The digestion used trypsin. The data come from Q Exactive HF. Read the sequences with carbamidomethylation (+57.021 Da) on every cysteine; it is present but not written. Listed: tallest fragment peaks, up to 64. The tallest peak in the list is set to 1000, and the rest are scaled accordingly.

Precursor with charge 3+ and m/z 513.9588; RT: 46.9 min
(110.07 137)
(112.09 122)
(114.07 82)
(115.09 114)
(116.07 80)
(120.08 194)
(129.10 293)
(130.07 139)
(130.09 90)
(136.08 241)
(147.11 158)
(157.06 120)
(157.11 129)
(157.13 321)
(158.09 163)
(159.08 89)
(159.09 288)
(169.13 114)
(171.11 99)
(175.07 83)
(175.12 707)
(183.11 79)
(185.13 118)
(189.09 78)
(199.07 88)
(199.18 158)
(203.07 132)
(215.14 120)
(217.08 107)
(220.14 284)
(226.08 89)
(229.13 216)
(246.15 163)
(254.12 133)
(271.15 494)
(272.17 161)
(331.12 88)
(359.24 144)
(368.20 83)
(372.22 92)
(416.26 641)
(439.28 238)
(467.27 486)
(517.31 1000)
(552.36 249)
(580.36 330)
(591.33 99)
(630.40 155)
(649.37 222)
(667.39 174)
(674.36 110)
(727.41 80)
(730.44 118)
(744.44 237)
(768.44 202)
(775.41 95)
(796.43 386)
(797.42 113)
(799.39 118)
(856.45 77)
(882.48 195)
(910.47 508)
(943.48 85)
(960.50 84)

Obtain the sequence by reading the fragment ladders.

The precursor at m/z 513.9588 with charge 3+ has a neutral mass of 1538.855 Da.

Beginning at water plus a proton (19.018), read the y ions from the C-terminus:
y1 175.12: +156.10 = R
y2 246.15: +71.03 = A
y3 359.24: +113.09 = L/I
y4 416.26: +57.02 = G
y5 517.31: +101.05 = T
y6 630.40: +113.09 = L/I
y7 744.44: +114.04 = N
y9 960.50: +216.06 = possibly D + T, or E + S
Last y ion to MH+: 579.36 = an unread stretch

Reading from the N-terminal end, the b series starts at a proton (1.007):
b2 271.15: +270.14 = possibly N + R
b3 368.20: +97.05 = P
b4 467.27: +99.07 = V
b5 580.36: +113.09 = L/I
b6 667.39: +87.03 = S
b7 796.43: +129.04 = E
b8 910.47: +114.04 = N

Putting the steps together: [270.14]PVLSENLTGLAR. This is not a full sequence. L = Leu or Ile.

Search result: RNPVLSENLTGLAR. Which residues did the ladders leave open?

270.14 = RN (calculated 270.144)
Calculated mass 1538.853 Da; observed 1538.855 Da.

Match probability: 99%
Fragment assignments: 112.09 is immonium R-17 | 157.11 is y1-18 | 157.13 is LA-28 internal | 158.09 is y1-17 | 159.08 is TG internal | 171.11 is GL internal | 175.12 is y1 | 185.13 is LA internal | 189.09 is SE-28 internal | 199.07 is SE-18 internal | 215.14 is LT internal | 217.08 is SE internal | 229.13 is y2-17 | 246.15 is y2 | 254.12 is b2-17 | 271.15 is b2 | 331.12 is SEN internal | 359.24 is y3 | 368.20 is b3 | 416.26 is y4 | 439.28 is a4 | 467.27 is b4 | 517.31 is y5 | 552.36 is a5 | 580.36 is b5 | 630.40 is y6 | 649.37 is b6-18 | 667.39 is b6 | 727.41 is y7-17 | 744.44 is y7 | 768.44 is a7 | 796.43 is b7 | 856.45 is y8-17 | 882.48 is a8 | 910.47 is b8 | 943.48 is y9-17 | 960.50 is y9